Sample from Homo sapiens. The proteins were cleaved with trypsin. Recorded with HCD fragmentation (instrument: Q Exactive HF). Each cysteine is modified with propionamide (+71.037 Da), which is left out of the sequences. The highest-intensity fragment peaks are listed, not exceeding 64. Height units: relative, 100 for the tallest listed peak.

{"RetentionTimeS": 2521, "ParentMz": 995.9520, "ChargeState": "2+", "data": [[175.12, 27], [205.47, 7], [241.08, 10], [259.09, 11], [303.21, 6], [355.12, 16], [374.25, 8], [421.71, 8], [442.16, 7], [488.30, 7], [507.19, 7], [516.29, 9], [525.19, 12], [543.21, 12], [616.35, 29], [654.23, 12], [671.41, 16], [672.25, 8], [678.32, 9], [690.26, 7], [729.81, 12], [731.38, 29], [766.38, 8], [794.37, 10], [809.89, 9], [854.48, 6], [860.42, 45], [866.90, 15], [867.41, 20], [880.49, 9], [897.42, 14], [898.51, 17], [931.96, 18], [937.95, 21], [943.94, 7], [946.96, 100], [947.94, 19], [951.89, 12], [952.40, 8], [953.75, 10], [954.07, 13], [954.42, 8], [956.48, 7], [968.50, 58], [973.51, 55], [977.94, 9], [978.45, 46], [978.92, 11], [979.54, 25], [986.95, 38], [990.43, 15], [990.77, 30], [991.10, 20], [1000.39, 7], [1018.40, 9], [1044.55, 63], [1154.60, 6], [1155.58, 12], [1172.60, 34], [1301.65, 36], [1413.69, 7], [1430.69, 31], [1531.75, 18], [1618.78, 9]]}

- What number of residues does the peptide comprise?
  It has 17 residues.

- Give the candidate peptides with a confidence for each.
  1) EENSTEEQALEDQNAKR (confidence 0.99)

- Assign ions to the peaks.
  1044.55 y9, 973.51 y8, 860.42 y7, 986.95 p-18^2, 1301.65 y11, 1172.60 y10, 1430.69 y12, 731.38 y6, 616.35 y5, 175.12 y1, 867.41 y15^2 iso1, 1531.75 y13, 355.12 b3-18, 866.90 y15^2, 543.21 b5-18, 1155.58 y10-17, 259.09 b2, 241.08 b2-18, 1618.78 y14, 1018.40 b9, 809.89 y14^2, 672.25 b6-18, 766.38 y13^2, 374.25 y3, 956.48 y8-17, 442.16 b4-18, 1000.39 b9-18, 488.30 y4, 690.26 b6, 303.21 y2, 1154.60 y10-18

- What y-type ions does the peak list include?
  y1, y2, y3, y4, y5, y6, y7, y8, y9, y10, y11, y12, y13, y14 and y15.